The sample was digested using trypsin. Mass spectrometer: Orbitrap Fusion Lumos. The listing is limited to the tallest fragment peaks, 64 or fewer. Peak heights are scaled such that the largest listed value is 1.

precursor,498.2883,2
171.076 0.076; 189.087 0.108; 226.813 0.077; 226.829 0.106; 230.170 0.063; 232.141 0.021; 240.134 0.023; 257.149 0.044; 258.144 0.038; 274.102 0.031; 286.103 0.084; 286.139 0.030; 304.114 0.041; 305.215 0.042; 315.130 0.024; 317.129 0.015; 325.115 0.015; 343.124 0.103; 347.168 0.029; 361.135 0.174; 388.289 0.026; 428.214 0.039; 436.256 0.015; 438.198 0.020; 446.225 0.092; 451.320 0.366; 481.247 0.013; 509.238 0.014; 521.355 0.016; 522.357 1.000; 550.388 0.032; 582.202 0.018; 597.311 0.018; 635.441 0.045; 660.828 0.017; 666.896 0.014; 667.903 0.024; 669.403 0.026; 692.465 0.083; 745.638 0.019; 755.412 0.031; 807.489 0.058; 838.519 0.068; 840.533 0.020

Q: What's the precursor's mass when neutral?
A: That works out to 994.562 Da: (m/z − 1.00728) × 2.

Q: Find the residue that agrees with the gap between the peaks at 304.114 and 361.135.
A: The residue mass of glycine (G) is 57.021, which matches the gap of 57.021.

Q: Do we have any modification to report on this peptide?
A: Yes, it has a TMTpro tag on K7.

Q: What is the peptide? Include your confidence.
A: STDGIAK[TMTpro], probability 0.98

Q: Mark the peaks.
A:
ion	m/z
b2-H2O	171.076
b2	189.087
int(TDG)	274.102
b3-H2O	286.103
int(DGI)	286.139
b3	304.114
whole tag	305.215
b4-H2O	343.124
b4	361.135
y1	451.320
y2	522.357
y3	635.441
y4	692.465
y5	807.489

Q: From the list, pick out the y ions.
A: y1, y2, y3, y4 and y5.